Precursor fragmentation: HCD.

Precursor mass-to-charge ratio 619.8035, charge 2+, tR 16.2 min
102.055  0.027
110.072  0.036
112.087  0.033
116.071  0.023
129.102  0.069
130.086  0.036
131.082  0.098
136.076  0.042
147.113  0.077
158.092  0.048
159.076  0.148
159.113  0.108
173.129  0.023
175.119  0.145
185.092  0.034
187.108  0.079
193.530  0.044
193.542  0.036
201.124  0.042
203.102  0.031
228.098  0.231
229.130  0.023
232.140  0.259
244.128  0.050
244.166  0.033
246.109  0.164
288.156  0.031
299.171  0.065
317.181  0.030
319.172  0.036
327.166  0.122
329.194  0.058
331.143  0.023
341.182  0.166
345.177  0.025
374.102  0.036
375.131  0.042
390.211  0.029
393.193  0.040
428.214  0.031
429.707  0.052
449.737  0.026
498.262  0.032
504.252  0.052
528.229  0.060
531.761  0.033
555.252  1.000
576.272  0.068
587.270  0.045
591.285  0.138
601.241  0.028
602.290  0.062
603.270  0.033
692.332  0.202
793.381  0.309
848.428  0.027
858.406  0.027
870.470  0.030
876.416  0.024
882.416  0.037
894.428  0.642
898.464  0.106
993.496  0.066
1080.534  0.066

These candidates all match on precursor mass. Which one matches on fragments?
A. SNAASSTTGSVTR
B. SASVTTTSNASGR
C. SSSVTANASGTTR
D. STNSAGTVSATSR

B.

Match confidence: almost certain
Interpreted peaks: 175.119 (y1); 232.140 (y2); 319.172 (y3); 390.211 (y4); 504.252 (y5); 591.285 (y6); 692.332 (y7); 793.381 (y8); 894.428 (y9); 993.496 (y10); 1080.534 (y11); 159.076 (b2); 246.109 (b3); 345.177 (b4); 158.092 (y1-NH3); 876.416 (y9-H2O); 531.761 (y11-H2O 2+); 228.098 (b3-H2O); 327.166 (b4-H2O); 428.214 (b5-H2O); 131.082 (a2); 317.181 (a4); 159.113 (internal SV-CO); 173.129 (internal VT-CO); 185.092 (internal TT-H2O); 187.108 (internal SV); 201.124 (internal VT); 203.102 (internal TT); 288.156 (internal SVT); 112.087 (imm R-NH3)